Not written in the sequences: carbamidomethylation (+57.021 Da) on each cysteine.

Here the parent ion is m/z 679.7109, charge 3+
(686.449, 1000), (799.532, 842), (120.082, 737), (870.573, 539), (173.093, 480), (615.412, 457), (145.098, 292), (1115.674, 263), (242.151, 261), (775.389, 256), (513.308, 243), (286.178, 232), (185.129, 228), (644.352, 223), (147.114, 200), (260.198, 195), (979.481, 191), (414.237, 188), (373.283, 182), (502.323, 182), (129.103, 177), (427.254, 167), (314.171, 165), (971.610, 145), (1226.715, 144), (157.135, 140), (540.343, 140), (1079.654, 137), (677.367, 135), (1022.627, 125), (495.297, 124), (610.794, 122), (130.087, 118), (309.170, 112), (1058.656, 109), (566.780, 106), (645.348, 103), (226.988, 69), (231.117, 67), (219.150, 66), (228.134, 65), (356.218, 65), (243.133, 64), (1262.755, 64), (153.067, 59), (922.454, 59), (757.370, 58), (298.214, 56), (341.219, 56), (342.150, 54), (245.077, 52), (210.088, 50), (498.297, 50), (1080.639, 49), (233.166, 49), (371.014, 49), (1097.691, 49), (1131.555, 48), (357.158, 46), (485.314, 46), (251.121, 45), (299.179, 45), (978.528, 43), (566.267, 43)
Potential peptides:
* TALQVMMFGSTAIALELLK, high
Matched intensity: 82%
Bond coverage: 17 of 18
Taxon: Homo sapiens
Observed mass: 2036.111 Da
Matched peaks:
(686.449, 1000) <y6>, (799.532, 842) <y7>, (120.082, 737) <Imm-F>, (870.573, 539) <y8>, (173.093, 480) <b2>, (615.412, 457) <y5>, (145.098, 292) <a2>, (1115.674, 263) <y11>, (242.151, 261) <internal LQ>, (775.389, 256) <b7>, (513.308, 243) <b5>, (286.178, 232) <b3>, (185.129, 228) <internal AL>, (644.352, 223) <b6>, (147.114, 200) <y1>, (260.198, 195) <y2>, (979.481, 191) <b9>, (414.237, 188) <b4>, (373.283, 182) <y3>, (502.323, 182) <y4>, (129.103, 177) <y1-H2O>, (427.254, 167) <internal IALE>, (314.171, 165) <internal ALE>, (971.610, 145) <y9>, (1226.715, 144) <unknown>, (157.135, 140) <internal AL-CO>, (540.343, 140) <unknown>, (1079.654, 137) <unknown>, (677.367, 135) <unknown>, (1022.627, 125) <unknown>, (495.297, 124) <b5-H2O>, (610.794, 122) <unknown>, (130.087, 118) <y1-NH3>, (309.170, 112) <unknown>, (1058.656, 109) <y10>, (566.780, 106) <unknown>, (645.348, 103) <unknown>, (226.988, 69) <unknown>, (231.117, 67) <internal VM>, (219.150, 66) <unknown>, (228.134, 65) <internal QV>, (356.218, 65) <internal LEL>, (243.133, 64) <internal LE>, (1262.755, 64) <y12>, (153.067, 59) <unknown>, (922.454, 59) <b8>, (757.370, 58) <b7-H2O>, (298.214, 56) <internal IAL>, (341.219, 56) <internal LQV>, (342.150, 54) <unknown>, (245.077, 52) <unknown>, (210.088, 50) <unknown>, (498.297, 50) <unknown>, (1080.639, 49) <unknown>, (233.166, 49) <unknown>, (371.014, 49) <unknown>, (1097.691, 49) <unknown>, (1131.555, 48) <unknown>, (357.158, 46) <unknown>, (485.314, 46) <a5>, (251.121, 45) <unknown>, (299.179, 45) <unknown>, (978.528, 43) <unknown>, (566.267, 43) <unknown>

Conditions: Sample organism: Homo sapiens. Cleavage enzyme: trypsin. These are HCD spectra.